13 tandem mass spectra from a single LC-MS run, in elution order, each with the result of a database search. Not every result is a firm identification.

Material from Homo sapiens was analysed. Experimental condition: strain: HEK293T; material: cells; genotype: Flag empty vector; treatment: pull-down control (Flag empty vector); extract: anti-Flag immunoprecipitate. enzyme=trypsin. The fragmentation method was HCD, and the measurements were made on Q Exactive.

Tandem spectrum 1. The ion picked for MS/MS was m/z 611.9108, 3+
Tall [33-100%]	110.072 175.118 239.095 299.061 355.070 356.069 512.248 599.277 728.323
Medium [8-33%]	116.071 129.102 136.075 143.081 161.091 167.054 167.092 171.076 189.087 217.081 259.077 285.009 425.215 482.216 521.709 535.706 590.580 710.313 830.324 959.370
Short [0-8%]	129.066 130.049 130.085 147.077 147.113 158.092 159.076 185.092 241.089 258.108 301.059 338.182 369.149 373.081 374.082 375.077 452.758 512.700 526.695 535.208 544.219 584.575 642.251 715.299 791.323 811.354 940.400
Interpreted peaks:
110.072 → imm(H)
136.075 → imm(Y)
158.092 → y1-NH3
159.076 → internal-GT
161.091 → a2
171.076 → b2-H2O
175.118 → y1
189.087 → b2
217.081 → internal-TD
258.108 → b3-H2O
338.182 → y2
369.149 → internal-SSH[Carbamidomethyl]
425.215 → y3
512.248 → y4
590.580 → p-CH4SO³⁺
599.277 → y5
710.313 → y6-H2O
715.299 → b7
728.323 → y6
811.354 → y7-CH4SO
830.324 → b8
940.400 → y8-CH4SO
959.370 → b9
Ranking:
1. STSSH[Carbamidomethyl]GTDEM[Oxidation]ESSSYR - 0.65

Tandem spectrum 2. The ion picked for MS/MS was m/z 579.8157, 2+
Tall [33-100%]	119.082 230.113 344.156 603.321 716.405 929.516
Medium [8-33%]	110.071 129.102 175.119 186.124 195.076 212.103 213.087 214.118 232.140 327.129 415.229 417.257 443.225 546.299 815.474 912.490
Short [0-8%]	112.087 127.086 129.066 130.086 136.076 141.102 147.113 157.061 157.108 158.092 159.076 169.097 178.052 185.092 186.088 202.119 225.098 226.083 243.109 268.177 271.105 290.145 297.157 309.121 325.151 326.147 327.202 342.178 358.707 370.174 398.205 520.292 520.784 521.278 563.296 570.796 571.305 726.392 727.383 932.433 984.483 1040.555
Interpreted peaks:
112.087 → imm(R-NH3)
157.108 → y1-H2O
158.092 → y1-NH3
175.119 → y1
186.124 → internal-NV-CO
202.119 → a2
212.103 → b2-H2O
213.087 → b2-NH3
214.118 → internal-NV
230.113 → b2
232.140 → y2
243.109 → internal-QN
326.147 → b3-H2O
327.129 → b3-NH3
327.202 → internal-NVL
342.178 → internal-QNV
344.156 → b3
358.707 → y6²⁺
415.229 → a4
417.257 → y3
443.225 → b4
546.299 → y4
571.305 → p-NH3²⁺
603.321 → y5
716.405 → y6
815.474 → y7
912.490 → y8-NH3
929.516 → y8
1040.555 → y9-NH3
Ranking:
1. TQNVLGEK[Carbamidomethyl]GR - 0.75

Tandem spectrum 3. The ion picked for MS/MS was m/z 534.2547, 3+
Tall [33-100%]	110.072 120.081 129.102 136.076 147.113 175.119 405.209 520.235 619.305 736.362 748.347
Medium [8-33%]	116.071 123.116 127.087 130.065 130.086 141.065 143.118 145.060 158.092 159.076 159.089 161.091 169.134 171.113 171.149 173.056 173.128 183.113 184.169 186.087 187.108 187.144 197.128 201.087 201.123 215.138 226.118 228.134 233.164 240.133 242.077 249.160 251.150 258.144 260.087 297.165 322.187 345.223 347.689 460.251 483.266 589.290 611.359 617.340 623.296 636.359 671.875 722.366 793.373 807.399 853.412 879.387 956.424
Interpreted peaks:
110.072 → imm(H)
158.092 → y1-NH3
171.113 → a2
175.119 → y1
405.209 → y3
520.235 → y4
619.305 → y5
623.296 → b5
722.366 → b6
748.347 → y6
853.412 → b7
879.387 → y7
Ranking:
1. TPLHC[Propionamide]VMEVDTER - 0.70

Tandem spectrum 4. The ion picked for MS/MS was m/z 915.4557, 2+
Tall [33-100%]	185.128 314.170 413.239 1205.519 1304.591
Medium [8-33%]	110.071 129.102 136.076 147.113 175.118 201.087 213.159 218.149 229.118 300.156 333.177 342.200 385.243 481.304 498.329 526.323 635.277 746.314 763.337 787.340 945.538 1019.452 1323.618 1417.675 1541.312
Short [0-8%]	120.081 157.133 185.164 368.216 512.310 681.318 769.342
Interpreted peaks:
129.102 → y1-H2O
147.113 → y1
157.133 → a2
185.128 → b2
185.164 → internal-VL-CO
201.087 → internal-AE
213.159 → internal-VL
218.149 → y2
229.118 → internal-EV
300.156 → internal-AEV
314.170 → b3
333.177 → y3
342.200 → internal-EVL
385.243 → a4
413.239 → b4
498.329 → a5
526.323 → b5
635.277 → y5
746.314 → y6-NH3
763.337 → y6
1019.452 → y8
1205.519 → y10
1304.591 → y11
1417.675 → y12
Ranking:
1. LAEVLVGEQQQC[Propionamide]QDAK - 0.75

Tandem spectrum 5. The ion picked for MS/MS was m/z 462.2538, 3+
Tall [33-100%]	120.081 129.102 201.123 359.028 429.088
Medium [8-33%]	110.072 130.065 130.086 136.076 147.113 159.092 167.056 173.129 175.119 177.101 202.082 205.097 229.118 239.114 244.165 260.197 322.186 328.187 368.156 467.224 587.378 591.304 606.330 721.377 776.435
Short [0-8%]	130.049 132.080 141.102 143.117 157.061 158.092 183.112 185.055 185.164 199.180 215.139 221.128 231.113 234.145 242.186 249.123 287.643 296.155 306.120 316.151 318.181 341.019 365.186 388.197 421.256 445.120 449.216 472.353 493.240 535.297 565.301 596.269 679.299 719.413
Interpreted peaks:
110.072 → imm(H)
129.102 → y1-H2O
130.086 → y1-NH3
147.113 → y1
239.114 → b2
242.186 → y2-H2O
260.197 → y2
368.156 → b3
449.216 → b4-H2O
467.224 → b4
472.353 → y4
587.378 → y5
596.269 → b5
679.299 → b6-H2O
Ranking:
1. HTEVETVDLVLK as its M+2 isotope - 0.90
Modifications: none | Chemical formula: C61H103N15O21 | Bonds covered: 8 of 11

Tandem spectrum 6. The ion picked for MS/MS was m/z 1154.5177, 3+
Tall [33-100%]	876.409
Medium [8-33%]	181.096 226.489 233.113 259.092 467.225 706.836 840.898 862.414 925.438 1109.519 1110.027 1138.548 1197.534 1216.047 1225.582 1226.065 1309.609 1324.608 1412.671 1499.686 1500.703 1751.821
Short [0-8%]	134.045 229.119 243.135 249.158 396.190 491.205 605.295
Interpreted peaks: nothing assigned
Ranking: unassigned

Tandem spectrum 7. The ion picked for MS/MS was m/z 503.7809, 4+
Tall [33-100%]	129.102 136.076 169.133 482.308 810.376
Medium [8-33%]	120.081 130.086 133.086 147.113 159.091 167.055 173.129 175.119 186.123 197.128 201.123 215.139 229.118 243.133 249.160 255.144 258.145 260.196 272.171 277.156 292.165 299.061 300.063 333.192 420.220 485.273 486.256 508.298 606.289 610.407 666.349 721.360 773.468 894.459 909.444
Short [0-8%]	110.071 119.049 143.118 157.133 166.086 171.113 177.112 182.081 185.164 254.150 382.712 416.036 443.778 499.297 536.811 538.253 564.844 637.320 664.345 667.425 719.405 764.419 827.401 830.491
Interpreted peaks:
110.071 → imm(H)
129.102 → a1
136.076 → imm(Y)
175.119 → y1
255.144 → y2-NH3
272.171 → y2
443.778 → y7²⁺
482.308 → y4
499.297 → y8-H2O²⁺
508.298 → y8²⁺
564.844 → y9²⁺
610.407 → y5
721.360 → b6
773.468 → y6
Ranking:
1. [Carbamidomethyl]-VLHGEQYLELYKPLPR - 0.30
2. VLH[Carbamidomethyl]GEQYLELYKPLPR - 0.20
3. VLHGEQYLE[Carbamidomethyl]LYKPLPR - 0.10
4. VLHGE[Carbamidomethyl]QYLELYKPLPR - 0.10
The peaks do not settle the modification site.

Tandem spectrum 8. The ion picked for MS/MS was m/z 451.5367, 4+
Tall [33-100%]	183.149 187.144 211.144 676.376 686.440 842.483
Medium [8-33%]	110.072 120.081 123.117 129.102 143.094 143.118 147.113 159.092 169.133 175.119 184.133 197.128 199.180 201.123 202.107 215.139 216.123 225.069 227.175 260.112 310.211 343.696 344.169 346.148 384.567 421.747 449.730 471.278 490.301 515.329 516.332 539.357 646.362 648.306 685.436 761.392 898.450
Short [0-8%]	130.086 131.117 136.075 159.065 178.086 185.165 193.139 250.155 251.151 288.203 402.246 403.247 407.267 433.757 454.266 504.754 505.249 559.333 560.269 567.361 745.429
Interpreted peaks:
169.133 → b3-H2O²⁺
175.119 → y1
216.123 → y5³⁺
384.567 → y10³⁺
421.747 → y7²⁺
471.278 → y8²⁺
539.357 → b5
559.333 → y4
646.362 → y5
745.429 → y6
842.483 → y7
Ranking:
1. LKLPSIPLVPVSAQK[Carbamidomethyl]R - 0.70

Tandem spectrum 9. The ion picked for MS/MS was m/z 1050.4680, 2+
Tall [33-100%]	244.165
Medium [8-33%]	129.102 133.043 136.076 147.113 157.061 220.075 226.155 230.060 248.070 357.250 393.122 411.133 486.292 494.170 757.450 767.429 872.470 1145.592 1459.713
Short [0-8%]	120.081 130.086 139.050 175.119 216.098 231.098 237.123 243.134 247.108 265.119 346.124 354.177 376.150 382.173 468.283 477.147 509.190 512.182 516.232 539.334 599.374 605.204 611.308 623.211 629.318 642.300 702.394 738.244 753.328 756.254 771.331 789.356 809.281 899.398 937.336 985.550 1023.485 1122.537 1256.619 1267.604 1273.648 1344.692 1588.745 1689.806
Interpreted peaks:
129.102 → y1-H2O
130.086 → y1-NH3
133.043 → a1
136.076 → imm(Y)
147.113 → y1
220.075 → a2
226.155 → y2-H2O
230.060 → b2-H2O
231.098 → internal-TE
237.123 → internal-YT-CO
243.134 → internal-E[Methyl]V
244.165 → y2
247.108 → internal-YT-H2O
248.070 → b2
265.119 → internal-YT
346.124 → internal-TED
393.122 → b3-H2O
411.133 → b3
468.283 → y4-H2O
486.292 → y4
494.170 → b4-H2O
509.190 → internal-YTED
512.182 → b4
599.374 → y5
623.211 → b5-H2O
738.244 → b6-H2O
756.254 → b6
757.450 → y7
809.281 → b7-H2O
872.470 → y8
937.336 → b8-H2O
985.550 → y9
1145.592 → y10
1256.619 → y11-NH3
1273.648 → y11
1344.692 → y12
1459.713 → y13
1588.745 → y14
1689.806 → y15
Ranking:
1. C[Carbamidomethyl]SYTEDAQC[Carbamidomethyl]IDGTIE[Methyl]VPK - 0.35

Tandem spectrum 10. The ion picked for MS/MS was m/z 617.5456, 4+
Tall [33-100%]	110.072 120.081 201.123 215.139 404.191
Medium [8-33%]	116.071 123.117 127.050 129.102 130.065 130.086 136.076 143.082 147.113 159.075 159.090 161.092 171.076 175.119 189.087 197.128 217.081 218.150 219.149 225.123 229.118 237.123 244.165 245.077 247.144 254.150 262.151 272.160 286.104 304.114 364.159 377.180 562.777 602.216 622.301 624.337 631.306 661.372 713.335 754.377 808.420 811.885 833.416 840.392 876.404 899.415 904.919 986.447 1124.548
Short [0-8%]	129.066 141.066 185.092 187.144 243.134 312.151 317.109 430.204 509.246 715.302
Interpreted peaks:
110.072 → imm(H)
120.081 → imm(F)
129.102 → y1-H2O
130.086 → y1-NH3
147.113 → y1
159.090 → imm(W)
201.123 → y2-NH3
215.139 → a2
218.150 → y2
225.123 → b2-H2O
243.134 → b2
286.104 → internal-STD-H2O
304.114 → internal-STD
562.777 → y11²⁺
622.301 → y12-H2O²⁺
631.306 → y12²⁺
661.372 → y6
713.335 → y19³⁺
754.377 → y14²⁺
811.885 → y15²⁺
833.416 → y8
904.919 → y16²⁺
1124.548 → y11
Ranking:
1. ELSTDIE[Carbamidomethyl]DFVHPGHGDLSGWAK - 0.30
2. ELSTDIED[Carbamidomethyl]FVHPGHGDLSGWAK - 0.20
3. ELSTD[Carbamidomethyl]IEDFVHPGHGDLSGWAK - 0.20
The peaks do not settle the modification site.

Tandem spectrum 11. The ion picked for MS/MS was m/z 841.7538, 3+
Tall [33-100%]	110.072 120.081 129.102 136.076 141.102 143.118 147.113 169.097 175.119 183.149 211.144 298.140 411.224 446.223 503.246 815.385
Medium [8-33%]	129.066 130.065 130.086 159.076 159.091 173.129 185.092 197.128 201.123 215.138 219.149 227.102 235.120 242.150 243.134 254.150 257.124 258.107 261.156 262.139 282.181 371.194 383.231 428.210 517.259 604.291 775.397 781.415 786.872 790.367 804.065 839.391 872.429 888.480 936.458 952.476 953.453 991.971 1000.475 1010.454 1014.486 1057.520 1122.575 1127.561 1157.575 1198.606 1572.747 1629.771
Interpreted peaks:
110.072 → imm(H)
129.102 → y1-H2O
130.086 → y1-NH3
136.076 → imm(Y)
141.102 → internal-PA-CO
147.113 → y1
159.076 → internal-SA
159.091 → imm(W)
169.097 → internal-PA
173.129 → internal-LS-CO
183.149 → a2
185.092 → internal-PS
201.123 → internal-LS
211.144 → b2
215.138 → internal-EL-CO
242.150 → internal-LQ
243.134 → internal-EL
258.107 → internal-QE
262.139 → y2
282.181 → b3
298.140 → internal-PAE
371.194 → internal-ELQ
383.231 → a4
411.224 → b4
428.210 → y4-H2O
446.223 → y4
517.259 → y5
604.291 → y6
781.415 → b7
790.367 → y7
804.065 → y21³⁺
815.385 → y14²⁺
936.458 → y16²⁺
953.453 → y8
991.971 → y17-NH3²⁺
1000.475 → y17²⁺
1122.575 → b20-H2O²⁺
1629.771 → y14
Ranking:
1. LPAELQELPGLSH[Carbamidomethyl]QYWSAPSDK - 0.50

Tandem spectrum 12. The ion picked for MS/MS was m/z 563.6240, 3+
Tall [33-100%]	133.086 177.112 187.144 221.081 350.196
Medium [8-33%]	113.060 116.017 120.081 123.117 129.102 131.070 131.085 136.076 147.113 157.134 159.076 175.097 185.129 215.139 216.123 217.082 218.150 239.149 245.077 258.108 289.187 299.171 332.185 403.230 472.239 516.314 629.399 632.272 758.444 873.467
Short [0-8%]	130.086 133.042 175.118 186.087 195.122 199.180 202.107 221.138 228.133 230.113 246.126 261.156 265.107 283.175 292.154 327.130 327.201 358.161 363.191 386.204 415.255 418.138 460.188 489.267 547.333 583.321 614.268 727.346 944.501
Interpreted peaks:
129.102 → y1-H2O
130.086 → y1-NH3
133.042 → imm(C(cam))
147.113 → y1
159.076 → b1
218.150 → y2
289.187 → y3
299.171 → internal-INA
358.161 → internal-DEL
386.204 → y4-NH3
403.230 → y4
460.188 → internal-C[Carbamidomethyl]LAD
472.239 → b4
516.314 → y5
629.399 → y6
632.272 → b5
727.346 → b6-H2O
758.444 → y7
873.467 → y8
944.501 → y9
Ranking:
1. [Carbamidomethyl]-TIAEC[Carbamidomethyl]LADELINAAK - 0.55
2. TIAE[Carbamidomethyl]C[Carbamidomethyl]LADELINAAK - 0.20
The peaks do not settle the modification site.

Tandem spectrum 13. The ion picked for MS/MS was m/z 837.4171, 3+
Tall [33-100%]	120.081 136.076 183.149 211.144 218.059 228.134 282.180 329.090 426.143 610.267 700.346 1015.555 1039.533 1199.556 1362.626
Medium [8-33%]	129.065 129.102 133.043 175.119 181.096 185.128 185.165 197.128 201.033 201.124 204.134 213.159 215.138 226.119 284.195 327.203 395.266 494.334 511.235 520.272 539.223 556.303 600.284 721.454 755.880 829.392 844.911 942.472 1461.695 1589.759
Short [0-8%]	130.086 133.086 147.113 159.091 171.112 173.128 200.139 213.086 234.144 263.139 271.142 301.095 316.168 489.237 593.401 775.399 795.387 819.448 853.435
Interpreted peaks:
120.081 → imm(F)
133.043 → a1
136.076 → imm(Y)
175.119 → y1
183.149 → internal-PL-CO
185.128 → internal-LA
185.165 → internal-LV-CO
200.139 → internal-VQ-CO
211.144 → internal-PL
213.159 → internal-LV
218.059 → b2
228.134 → internal-VQ
263.139 → internal-VY
282.180 → internal-PLA
284.195 → internal-ALV
301.095 → a3
327.203 → internal-VVQ
329.090 → b3
395.266 → internal-PLAL
426.143 → b4
494.334 → internal-PLALV
511.235 → a5
520.272 → y9²⁺
539.223 → b5
556.303 → y4
593.401 → internal-PLALVV
600.284 → y10²⁺
610.267 → b6
700.346 → y6
795.387 → y13²⁺
829.392 → y7
844.911 → y14²⁺
942.472 → y8
1039.533 → y9
1199.556 → y10
1362.626 → y11
1461.695 → y12
1589.759 → y13
Ranking:
1. C[Carbamidomethyl]GQ[Ammonia-loss]PLALVVQVYC[Carbamidomethyl]PLEGSPFHR - 0.75